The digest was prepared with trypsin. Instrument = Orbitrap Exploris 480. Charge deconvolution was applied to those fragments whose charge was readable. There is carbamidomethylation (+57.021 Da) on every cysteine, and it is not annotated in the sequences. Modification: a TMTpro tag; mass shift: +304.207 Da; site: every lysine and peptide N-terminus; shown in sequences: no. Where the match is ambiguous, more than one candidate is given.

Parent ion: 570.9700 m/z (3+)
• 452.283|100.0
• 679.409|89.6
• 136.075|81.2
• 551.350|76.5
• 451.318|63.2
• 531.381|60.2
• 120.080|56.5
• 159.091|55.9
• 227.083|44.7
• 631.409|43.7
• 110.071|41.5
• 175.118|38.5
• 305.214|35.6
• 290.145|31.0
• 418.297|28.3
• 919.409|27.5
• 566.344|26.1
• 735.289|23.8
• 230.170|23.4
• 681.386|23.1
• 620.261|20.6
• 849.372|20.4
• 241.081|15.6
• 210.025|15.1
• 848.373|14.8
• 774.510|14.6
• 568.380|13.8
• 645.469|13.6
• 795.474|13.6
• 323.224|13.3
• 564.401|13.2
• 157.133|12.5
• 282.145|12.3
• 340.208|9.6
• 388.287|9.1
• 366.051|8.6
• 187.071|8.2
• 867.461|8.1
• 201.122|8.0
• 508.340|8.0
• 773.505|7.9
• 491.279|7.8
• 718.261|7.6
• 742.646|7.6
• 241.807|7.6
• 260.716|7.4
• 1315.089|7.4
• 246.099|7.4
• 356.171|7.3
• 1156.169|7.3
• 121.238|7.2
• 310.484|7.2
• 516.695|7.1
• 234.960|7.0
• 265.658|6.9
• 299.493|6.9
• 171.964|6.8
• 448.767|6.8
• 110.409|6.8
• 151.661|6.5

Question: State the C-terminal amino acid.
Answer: Arginine (R)

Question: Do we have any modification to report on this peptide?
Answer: None.

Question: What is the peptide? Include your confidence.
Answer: FVQLALDNTDDR (99%)

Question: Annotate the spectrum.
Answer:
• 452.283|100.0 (b1)
• 679.409|89.6 (b3)
• 136.075|81.2 (?)
• 551.350|76.5 (b2)
• 451.318|63.2 (?)
• 531.381|60.2 (?)
• 120.080|56.5 (immonium F)
• 159.091|55.9 (?)
• 227.083|44.7 (?)
• 631.409|43.7 (?)
• 110.071|41.5 (?)
• 175.118|38.5 (y1)
• 305.214|35.6 (tag ion)
• 290.145|31.0 (y2)
• 418.297|28.3 (?)
• 919.409|27.5 (y8)
• 566.344|26.1 (?)
• 735.289|23.8 (y6)
• 230.170|23.4 (?)
• 681.386|23.1 (?)
• 620.261|20.6 (y5)
• 849.372|20.4 (?)
• 241.081|15.6 (?)
• 210.025|15.1 (?)
• 848.373|14.8 (y7)
• 774.510|14.6 (?)
• 568.380|13.8 (?)
• 645.469|13.6 (?)
• 795.474|13.6 (?)
• 323.224|13.3 (?)
• 564.401|13.2 (?)
• 157.133|12.5 (?)
• 282.145|12.3 (?)
• 340.208|9.6 (?)
• 388.287|9.1 (?)
• 366.051|8.6 (?)
• 187.071|8.2 (?)
• 867.461|8.1 (?)
• 201.122|8.0 (?)
• 508.340|8.0 (?)
• 773.505|7.9 (?)
• 491.279|7.8 (?)
• 718.261|7.6 (y6-NH3)
• 742.646|7.6 (?)
• 241.807|7.6 (?)
• 260.716|7.4 (?)
• 1315.089|7.4 (?)
• 246.099|7.4 (?)
• 356.171|7.3 (?)
• 1156.169|7.3 (?)
• 121.238|7.2 (?)
• 310.484|7.2 (?)
• 516.695|7.1 (?)
• 234.960|7.0 (?)
• 265.658|6.9 (?)
• 299.493|6.9 (?)
• 171.964|6.8 (?)
• 448.767|6.8 (?)
• 110.409|6.8 (?)
• 151.661|6.5 (?)

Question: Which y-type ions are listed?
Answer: y1, y2, y5, y6, y7 and y8.